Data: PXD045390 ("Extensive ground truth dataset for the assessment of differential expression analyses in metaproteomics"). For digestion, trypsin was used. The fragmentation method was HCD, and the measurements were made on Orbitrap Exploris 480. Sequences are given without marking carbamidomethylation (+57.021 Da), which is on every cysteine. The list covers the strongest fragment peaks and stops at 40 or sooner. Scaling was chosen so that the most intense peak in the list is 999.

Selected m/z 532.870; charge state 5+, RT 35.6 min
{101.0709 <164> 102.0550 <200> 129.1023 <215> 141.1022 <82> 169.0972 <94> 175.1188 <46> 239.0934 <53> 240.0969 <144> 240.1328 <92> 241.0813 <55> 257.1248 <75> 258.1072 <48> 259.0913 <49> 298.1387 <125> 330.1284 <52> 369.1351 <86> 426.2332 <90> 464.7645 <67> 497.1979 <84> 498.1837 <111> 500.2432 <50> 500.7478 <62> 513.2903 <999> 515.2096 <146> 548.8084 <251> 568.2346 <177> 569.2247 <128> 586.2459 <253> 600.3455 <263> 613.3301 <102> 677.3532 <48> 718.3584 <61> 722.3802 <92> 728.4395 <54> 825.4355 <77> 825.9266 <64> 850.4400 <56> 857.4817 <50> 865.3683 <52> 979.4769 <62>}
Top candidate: QQEEAPAEKPAQQEAPAEKPKAER
Confidence: 0.99
Other contenders: none in contention
PTMs: none; Elemental formula: C112H182N34O41; Theoretical neutral mass: 2659.3202 Da; Share of listed intensity explained: 84%; Cleavages seen: 13 of 23; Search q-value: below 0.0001; Observed mass: 2659.314 Da
Annotation: 101.0709 -> a1; 102.0550 -> immonium E; 141.1022 -> AP-CO internal; 169.0972 -> AP internal; 175.1188 -> y1; 240.0969 -> b2-NH3; 240.1328 -> APA internal; 241.0813 -> EE-H2O internal; 257.1248 -> b2; 258.1072 -> QE internal; 259.0913 -> EE internal; 298.1387 -> EAP internal; 330.1284 -> EEA internal; 426.2332 -> PAEK internal; 464.7645 -> y8^2+; 497.1979 -> b4-H2O; 498.1837 -> b4-NH3; 513.2903 -> y9^2+; 515.2096 -> b4; 548.8084 -> y10^2+; 568.2346 -> b5-H2O; 569.2247 -> b5-NH3; 586.2459 -> b5; 600.3455 -> y5; 613.3301 -> y11^2+; 677.3532 -> y12^2+; 728.4395 -> y6; 825.4355 -> y15^2+; 857.4817 -> y7; 865.3683 -> b8-H2O